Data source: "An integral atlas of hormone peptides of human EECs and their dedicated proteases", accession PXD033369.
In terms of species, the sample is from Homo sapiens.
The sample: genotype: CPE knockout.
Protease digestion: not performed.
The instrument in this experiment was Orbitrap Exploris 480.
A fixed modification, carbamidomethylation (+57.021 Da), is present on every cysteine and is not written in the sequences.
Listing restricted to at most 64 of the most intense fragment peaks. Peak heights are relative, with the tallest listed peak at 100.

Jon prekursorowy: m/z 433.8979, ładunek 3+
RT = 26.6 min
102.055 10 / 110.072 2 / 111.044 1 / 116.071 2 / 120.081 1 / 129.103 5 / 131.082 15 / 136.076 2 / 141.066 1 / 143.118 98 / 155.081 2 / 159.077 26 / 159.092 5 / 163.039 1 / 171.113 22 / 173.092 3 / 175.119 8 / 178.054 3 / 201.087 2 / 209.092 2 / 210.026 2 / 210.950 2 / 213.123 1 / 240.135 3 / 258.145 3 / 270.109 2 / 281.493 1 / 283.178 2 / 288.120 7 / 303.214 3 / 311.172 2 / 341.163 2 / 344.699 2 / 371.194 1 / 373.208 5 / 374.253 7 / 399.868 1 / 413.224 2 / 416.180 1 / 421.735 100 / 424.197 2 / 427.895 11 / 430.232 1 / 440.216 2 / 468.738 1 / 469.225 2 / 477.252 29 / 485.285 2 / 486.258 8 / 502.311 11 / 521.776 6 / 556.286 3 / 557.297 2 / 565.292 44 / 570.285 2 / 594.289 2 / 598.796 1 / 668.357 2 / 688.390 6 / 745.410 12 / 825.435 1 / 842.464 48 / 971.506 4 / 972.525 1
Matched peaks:
y1+ +R 175.12
y2+ +K 303.21
y3+ +A 374.25
y4+ +Q 502.31
y5+ +W 688.39
y5++ 344.70
y6+ +G 745.41
y6++ 373.21
y7+ +P 842.46
y7++ 421.74
y8+ +E 971.51
y8++ 486.26
y9++ +A 521.78
y10++ +S 565.29
b2+ +GL 171.11
b3+ +S 258.15
y4-NH3+ 485.29
y7-NH3+ 825.44
y7-NH3++ 413.22
y8-H2O++ 477.25
y10-H2O++ 556.29
b3-H2O+ 240.14
b4-H2O+ 311.17
b5-H2O+ 440.22
b7-H2O+ 594.29
a2+ 143.12
precursor-H2O+++ 427.90
int. SA-CO 131.08
int. SA-H2O 141.07
int. PG 155.08
int. SA 159.08
int. AE-CO 173.09
int. AE 201.09
int. SAE-H2O 270.11
int. SAE 288.12
int. PGW 341.16
int. PGWQAK 668.36
immonium E 102.06
immonium W 159.09
Candidate sequences:
#1 GLSAEPGWQAKR (confident)
Precursor error: -1.0 ppm
Cleavages seen: 10 of 11
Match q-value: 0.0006
From protein: Chromogranin-A (CHGA, P10645)
Position in protein: 216-227
Taxon: Homo sapiens
Order taken from the database: G1-L2